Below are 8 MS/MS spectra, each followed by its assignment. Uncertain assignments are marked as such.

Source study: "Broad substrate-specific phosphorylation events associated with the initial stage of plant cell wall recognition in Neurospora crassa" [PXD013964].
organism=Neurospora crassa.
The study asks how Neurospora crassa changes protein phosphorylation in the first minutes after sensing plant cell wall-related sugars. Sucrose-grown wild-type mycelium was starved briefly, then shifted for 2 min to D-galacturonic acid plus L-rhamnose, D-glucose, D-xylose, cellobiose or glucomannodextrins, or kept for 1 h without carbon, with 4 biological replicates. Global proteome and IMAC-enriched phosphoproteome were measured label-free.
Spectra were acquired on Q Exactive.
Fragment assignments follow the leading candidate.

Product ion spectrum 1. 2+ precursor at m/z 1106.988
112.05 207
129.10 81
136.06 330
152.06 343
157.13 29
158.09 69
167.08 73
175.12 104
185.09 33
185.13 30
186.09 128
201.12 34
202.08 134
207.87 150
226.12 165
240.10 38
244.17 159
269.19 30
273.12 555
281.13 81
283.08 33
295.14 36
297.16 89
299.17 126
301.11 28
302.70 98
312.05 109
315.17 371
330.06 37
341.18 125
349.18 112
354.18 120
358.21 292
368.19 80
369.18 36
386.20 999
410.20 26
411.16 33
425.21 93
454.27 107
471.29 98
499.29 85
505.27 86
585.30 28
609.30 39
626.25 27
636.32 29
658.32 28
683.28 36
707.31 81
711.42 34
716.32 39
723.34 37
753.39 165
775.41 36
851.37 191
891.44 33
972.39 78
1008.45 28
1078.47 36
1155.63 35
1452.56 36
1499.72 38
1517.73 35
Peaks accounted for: -
Call: unidentified
Precursor neutral mass: 2211.961 Da

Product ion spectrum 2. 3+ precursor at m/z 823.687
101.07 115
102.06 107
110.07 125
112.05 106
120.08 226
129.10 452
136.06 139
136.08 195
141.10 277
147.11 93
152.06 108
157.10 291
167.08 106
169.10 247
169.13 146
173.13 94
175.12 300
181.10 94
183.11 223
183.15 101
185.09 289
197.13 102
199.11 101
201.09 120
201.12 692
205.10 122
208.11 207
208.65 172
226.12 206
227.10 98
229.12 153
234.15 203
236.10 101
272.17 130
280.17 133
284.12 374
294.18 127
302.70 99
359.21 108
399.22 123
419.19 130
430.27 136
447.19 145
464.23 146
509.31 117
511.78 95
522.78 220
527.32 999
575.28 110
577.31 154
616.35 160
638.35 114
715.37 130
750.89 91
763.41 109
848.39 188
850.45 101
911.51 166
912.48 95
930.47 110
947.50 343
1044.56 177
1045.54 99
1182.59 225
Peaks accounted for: -
Call: no confident match
Precursor neutral mass: 2468.039 Da

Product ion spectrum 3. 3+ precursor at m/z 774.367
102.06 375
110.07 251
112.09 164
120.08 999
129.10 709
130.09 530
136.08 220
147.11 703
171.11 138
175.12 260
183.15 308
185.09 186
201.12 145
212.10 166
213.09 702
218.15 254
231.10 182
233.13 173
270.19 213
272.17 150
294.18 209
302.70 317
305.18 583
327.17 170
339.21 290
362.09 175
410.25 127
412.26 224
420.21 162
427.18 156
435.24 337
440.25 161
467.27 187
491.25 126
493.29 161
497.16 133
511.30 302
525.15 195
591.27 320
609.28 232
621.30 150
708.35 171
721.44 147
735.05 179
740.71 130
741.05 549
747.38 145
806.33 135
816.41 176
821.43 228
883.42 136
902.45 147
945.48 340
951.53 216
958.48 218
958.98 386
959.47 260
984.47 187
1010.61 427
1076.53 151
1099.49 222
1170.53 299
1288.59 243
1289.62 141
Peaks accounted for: 110.07: immonium H | 112.09: immonium R-NH3 | 136.08: immonium Y | 175.12: y1 | 272.17: y2 | 362.09: b3 | 427.18: b4-H3PO4 | 435.24: y3 | 497.16: a4 | 525.15: b4 | 621.30: y5 | 708.35: b7-H3PO4 | 806.33: b7 | 821.43: b8-H3PO4 | 945.48: y8 | 1076.53: y9 | 1288.59: y11 | 1289.62: y11 M+1
Call: S[Phospho]GHYPALLIPDMPNLADYPR isolated at M+1
ID confidence: 0.99
Chemical formula: C102H155N26O32PS; Explained intensity: 21%; Bonds covered: 10 of 19; Precursor neutral mass: 2320.079 Da (M+1 peak); Order not shown by the fragments: S1-H3, P5-L7, P10-D11, P13-L15, A16-D17

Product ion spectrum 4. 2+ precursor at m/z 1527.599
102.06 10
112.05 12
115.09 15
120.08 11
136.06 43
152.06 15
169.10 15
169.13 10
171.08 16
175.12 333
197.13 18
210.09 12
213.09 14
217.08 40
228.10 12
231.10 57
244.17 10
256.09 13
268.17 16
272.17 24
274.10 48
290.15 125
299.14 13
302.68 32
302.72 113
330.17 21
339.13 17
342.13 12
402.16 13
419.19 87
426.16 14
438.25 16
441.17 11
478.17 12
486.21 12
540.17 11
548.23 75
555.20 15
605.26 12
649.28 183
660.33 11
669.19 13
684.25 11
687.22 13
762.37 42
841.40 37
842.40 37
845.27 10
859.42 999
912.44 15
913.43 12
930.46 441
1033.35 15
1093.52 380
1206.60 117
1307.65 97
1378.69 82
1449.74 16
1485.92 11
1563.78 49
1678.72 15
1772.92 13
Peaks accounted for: -
Call: not identified
Precursor neutral mass: 3053.183 Da

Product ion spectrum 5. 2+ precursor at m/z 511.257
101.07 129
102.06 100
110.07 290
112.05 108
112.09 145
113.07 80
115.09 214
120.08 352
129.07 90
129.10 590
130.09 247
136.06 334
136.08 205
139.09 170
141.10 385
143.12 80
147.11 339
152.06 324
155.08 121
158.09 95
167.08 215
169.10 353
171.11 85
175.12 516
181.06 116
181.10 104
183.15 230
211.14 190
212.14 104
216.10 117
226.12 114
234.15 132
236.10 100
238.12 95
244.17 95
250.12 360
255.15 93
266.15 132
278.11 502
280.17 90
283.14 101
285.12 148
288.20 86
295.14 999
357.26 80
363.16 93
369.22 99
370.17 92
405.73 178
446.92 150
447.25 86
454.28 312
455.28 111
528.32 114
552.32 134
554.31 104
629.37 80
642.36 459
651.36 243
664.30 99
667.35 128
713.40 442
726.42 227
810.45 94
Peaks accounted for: 112.09: immonium R-NH3 | 158.09: y1-NH3 | 175.12: y1 | 183.15: a2 | 211.14: b2 | 288.20: y2 | 369.22: b4 | 405.73: y8-H3PO4++ | 454.28: y4-H2O | 455.28: y4-NH3 | 642.36: y6-H3PO4 | 713.40: y7-H3PO4 | 810.45: y8-H3PO4
Call: LPAST[Phospho]PSLR
ID confidence: 0.45
Also possible: LPAS[Phospho]TPSLR - 0.35; LPASTPS[Phospho]LR - 0.20
Localization is not certain.
Precursor neutral mass: 1020.499 Da

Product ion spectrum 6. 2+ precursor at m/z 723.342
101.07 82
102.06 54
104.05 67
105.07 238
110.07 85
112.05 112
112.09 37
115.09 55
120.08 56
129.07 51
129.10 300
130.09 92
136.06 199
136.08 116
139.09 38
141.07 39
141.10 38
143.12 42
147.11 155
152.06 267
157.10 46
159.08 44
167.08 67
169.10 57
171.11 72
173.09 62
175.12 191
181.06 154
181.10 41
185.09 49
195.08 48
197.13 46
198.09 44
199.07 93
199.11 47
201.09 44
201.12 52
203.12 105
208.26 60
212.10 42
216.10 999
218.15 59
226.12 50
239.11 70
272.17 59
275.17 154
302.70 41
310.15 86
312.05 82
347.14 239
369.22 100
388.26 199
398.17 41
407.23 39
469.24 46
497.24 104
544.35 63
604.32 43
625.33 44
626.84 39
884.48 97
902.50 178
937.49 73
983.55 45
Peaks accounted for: 101.07: immonium Q | 104.05: immonium M | 129.10: y1-H2O | 130.09: y1-NH3 | 147.11: y1 | 198.09: b2-H2O | 199.07: b2-NH3 | 201.12: y2-NH3 | 216.10: b2 | 218.15: y2 | 275.17: y3 | 347.14: b3 | 388.26: y4 | 544.35: y6 | 902.50: y10-H3PO4
Call: SQMVS[Phospho]STTGVLGAK
ID confidence: 0.45
Also possible: SQMVSS[Phospho]TTGVLGAK - 0.40; SQMVSST[Phospho]TGVLGAK - 0.10
Localization is not certain.
Precursor neutral mass: 1444.669 Da

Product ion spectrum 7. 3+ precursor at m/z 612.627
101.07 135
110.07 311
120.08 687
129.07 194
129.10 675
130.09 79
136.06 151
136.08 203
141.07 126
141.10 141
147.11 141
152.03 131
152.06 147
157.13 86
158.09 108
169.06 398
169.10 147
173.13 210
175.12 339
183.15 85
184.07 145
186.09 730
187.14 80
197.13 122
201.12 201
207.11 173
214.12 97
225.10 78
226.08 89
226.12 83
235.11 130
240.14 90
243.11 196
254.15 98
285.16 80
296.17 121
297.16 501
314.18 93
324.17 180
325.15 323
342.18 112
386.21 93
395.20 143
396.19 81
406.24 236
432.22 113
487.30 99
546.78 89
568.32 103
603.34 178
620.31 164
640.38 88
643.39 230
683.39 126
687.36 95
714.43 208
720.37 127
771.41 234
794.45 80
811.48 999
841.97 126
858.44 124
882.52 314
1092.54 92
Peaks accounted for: 101.07: immonium Q | 120.08: immonium F | 158.09: a2 | 169.06: b2-NH3 | 175.12: y1 | 186.09: b2 | 386.21: b4 | 432.22: y4-H3PO4 | 546.78: y10-H3PO4++ | 620.31: y11-H3PO4++ | 720.37: y13-H3PO4++ | 771.41: y7-H3PO4 | 858.44: y8-H3PO4 | 1092.54: y10-H3PO4
Call: GQLSLFSFSPNKS[Phospho]TSR
ID confidence: 0.55
Also possible: GQLSLFSFSPNKSTS[Phospho]R - 0.20; GQLSLFSFS[Phospho]PNKSTSR - 0.10; GQLSLFSFSPNKST[Phospho]SR - 0.10
Localization is not certain.
Precursor neutral mass: 1834.859 Da

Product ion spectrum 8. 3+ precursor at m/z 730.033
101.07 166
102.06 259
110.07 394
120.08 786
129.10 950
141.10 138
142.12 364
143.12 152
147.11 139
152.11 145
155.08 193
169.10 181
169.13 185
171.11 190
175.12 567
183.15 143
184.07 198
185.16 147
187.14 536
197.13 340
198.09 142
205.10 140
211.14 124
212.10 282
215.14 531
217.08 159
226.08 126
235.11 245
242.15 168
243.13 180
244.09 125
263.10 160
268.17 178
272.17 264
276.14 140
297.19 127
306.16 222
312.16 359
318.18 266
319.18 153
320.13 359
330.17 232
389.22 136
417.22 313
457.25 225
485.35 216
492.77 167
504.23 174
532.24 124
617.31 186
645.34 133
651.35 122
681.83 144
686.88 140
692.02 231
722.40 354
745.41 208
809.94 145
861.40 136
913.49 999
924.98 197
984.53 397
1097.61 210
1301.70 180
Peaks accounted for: 102.06: immonium E | 120.08: immonium F | 141.10: int AP-CO | 143.12: int GL-CO | 169.10: int AP | 171.11: int GL | 175.12: y1 | 187.14: a2 | 197.13: b2-H2O | 205.10: int FG | 215.14: b2 | 217.08: int TD | 235.11: int DF-CO | 242.15: int GLA | 243.13: int IE | 263.10: int DF | 276.14: int AGF | 297.19: int PAK | 306.16: y2 | 312.16: b3-H2O | 318.18: int FGL | 320.13: int DFG | 330.17: b3 | 389.22: int FGLA | 457.25: y8-H3PO4++ | 492.77: y9-H3PO4++ | 504.23: y4-H3PO4 | 617.31: y5-H3PO4 | 651.35: y12-H3PO4++ | 686.88: y13-H3PO4++ | 722.40: y14-H3PO4++ | 745.41: y6-H3PO4 | 913.49: y8-H3PO4 | 984.53: y9-H3PO4 | 1097.61: y10-H3PO4 | 1301.70: y12-H3PO4
Call: LTDFGLAAGFLAPAKIES[Phospho]MR
ID confidence: 0.99
Chemical formula: C96H155N24O30PS; Explained intensity: 62%; Bonds covered: 4 of 19; Precursor neutral mass: 2187.077 Da; Order not shown by the fragments: L1-T2, F4-S18